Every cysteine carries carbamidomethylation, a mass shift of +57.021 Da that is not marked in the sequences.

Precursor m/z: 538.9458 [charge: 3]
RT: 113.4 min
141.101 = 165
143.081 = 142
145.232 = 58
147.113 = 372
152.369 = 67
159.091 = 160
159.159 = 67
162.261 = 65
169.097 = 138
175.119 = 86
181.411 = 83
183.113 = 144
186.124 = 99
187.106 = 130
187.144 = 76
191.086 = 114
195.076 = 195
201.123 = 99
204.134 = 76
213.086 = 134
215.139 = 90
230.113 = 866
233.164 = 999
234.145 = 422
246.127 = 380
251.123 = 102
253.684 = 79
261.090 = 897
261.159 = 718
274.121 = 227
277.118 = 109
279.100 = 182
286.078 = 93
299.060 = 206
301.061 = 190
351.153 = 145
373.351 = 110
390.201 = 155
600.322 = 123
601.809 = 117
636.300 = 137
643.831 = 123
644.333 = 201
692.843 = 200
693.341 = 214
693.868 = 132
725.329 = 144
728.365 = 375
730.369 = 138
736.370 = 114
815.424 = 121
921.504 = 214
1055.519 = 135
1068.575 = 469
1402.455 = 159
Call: TQVSMFDMTKLVSK [99%]
Molecular formula: C70H119N17O22S2
Monoisotopic mass: 1613.8157 Da
Precursor mass error: -0.1 ppm
Explained intensity: 23%
Bond coverage: 6 of 13
Order taken from the database: T1-Q2, S4-M5, D7-V12
Labelled peaks:
147.113  y1
213.086  b2-17
215.139  y4-17^2+
230.113  b2
234.145  y2
643.831  y11^2+
921.504  y8
1068.575  y9

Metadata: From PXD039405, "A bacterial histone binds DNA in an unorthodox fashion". The digestion used trypsin. Fragmentation was carried out by HCD.